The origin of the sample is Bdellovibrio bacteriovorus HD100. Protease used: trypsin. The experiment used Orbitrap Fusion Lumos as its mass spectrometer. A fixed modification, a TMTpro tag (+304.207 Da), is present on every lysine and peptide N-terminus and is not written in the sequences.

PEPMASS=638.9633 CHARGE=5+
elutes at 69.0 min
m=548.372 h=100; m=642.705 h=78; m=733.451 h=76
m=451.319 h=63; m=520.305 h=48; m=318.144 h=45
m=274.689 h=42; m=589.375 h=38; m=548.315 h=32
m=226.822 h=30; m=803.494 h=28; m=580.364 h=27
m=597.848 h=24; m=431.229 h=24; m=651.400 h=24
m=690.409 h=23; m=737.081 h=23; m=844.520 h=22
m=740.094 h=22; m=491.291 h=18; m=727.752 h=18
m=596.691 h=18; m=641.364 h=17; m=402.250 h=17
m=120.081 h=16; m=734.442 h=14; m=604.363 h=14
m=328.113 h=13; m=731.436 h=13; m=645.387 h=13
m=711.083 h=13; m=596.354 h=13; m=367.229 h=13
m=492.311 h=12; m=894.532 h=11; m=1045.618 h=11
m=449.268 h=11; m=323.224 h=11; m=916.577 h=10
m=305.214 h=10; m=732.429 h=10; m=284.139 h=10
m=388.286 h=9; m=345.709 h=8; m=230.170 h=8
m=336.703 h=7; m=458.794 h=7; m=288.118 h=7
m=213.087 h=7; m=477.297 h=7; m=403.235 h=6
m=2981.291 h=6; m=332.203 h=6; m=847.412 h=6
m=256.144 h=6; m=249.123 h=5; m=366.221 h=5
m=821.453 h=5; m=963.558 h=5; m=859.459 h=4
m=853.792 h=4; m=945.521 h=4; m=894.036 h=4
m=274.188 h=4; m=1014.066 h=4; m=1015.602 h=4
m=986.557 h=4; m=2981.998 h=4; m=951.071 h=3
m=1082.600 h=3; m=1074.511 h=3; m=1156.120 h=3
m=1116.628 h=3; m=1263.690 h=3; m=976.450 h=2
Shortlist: {"QQVALHNVSPKDPWFTADPK": "50%", "QQVAIHNVSPKDPWFTADPK": "50%"}
Mass alone cannot separate the I and L versions.
Observed mass: 3189.780 Da
Peak identities (top candidate): 548.372: y2; 642.705: b12 3+; 451.319: y1; 274.689: y2 2+; 548.315: b7 2+; 597.848: b8 2+; 737.081: b14 3+; 844.520: b5; 491.291: b6 2+; 641.364: b9 2+; 120.081: imm(F); 734.442: y4; 604.363: b11 3+; 731.436: b4; 645.387: y3-H2O; 305.214: cleaved tag; 284.139: PW internal; 288.118: TAD internal; 213.087: DP internal; 332.203: y3 2+; 256.144: PW-CO internal; 249.123: FT internal; 963.558: b12 2+